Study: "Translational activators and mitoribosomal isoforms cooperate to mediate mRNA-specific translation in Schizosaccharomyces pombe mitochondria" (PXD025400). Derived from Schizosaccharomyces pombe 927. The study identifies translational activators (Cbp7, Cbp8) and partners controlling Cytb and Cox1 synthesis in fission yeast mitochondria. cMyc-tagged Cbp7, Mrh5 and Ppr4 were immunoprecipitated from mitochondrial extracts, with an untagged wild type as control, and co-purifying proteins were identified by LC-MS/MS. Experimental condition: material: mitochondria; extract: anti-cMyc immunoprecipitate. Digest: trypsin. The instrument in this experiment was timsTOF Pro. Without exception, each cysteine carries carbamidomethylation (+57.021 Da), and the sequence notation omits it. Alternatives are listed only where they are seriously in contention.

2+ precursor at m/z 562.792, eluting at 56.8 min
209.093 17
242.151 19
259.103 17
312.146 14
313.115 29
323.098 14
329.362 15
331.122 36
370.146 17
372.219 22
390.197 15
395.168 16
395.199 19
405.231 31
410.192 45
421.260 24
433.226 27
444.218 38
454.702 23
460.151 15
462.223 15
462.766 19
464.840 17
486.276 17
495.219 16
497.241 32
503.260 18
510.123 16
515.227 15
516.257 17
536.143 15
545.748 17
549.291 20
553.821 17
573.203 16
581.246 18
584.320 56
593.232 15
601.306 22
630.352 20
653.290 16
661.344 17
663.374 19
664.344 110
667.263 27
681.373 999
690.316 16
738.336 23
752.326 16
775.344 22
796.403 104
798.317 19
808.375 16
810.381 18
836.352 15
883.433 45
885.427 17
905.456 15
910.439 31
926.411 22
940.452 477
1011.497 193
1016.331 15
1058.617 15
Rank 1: LAGSDPYFVR (prob. 0.99)
PTMs: none
Calculated monoisotopic mass: 1123.5662 Da
Explained intensity: 68%
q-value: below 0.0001
Residues the ladder does not order: F8-R10
Marked peaks: b(3) at 242.151, y(6)-NH3^2 at 390.197, y(3) at 421.260, b(5) at 444.218, y(8)-NH3^2 at 462.223, y(9)-H2O^2 at 497.241, y(4) at 584.320, y(5)-NH3 at 664.344, y(5) at 681.373, y(6) at 796.403, y(7) at 883.433, y(8) at 940.452, y(9) at 1011.497